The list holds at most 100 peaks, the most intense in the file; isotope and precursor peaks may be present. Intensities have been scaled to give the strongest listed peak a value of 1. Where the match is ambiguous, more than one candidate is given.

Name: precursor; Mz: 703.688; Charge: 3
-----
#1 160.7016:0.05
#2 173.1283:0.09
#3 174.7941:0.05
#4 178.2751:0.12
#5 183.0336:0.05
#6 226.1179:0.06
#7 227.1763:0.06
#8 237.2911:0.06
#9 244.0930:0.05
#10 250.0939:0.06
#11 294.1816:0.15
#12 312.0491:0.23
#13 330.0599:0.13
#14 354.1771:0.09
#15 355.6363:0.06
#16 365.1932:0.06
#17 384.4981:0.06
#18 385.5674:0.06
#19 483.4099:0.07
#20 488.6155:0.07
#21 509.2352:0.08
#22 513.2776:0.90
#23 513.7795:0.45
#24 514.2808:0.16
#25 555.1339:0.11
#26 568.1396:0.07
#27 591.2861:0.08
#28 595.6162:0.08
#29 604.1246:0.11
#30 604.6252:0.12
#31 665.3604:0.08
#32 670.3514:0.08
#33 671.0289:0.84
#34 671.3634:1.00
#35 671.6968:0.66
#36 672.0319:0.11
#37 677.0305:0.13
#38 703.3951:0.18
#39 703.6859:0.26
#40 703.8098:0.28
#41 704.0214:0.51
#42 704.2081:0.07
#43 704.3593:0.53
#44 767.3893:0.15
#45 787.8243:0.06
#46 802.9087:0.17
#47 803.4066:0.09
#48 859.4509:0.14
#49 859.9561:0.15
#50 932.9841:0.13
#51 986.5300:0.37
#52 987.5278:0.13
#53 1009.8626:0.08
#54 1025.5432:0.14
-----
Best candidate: no peptide assigned

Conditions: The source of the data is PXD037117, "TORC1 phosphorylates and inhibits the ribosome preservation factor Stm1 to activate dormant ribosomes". Species in the dataset: Saccharomyces cerevisiae and Homo sapiens. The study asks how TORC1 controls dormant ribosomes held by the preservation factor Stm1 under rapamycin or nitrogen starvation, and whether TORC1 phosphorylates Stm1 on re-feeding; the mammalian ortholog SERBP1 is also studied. Recorded for this sample: extract: phosphopeptides (Fe(III)-IMAC enrichment). MS instrument: Orbitrap Fusion Lumos.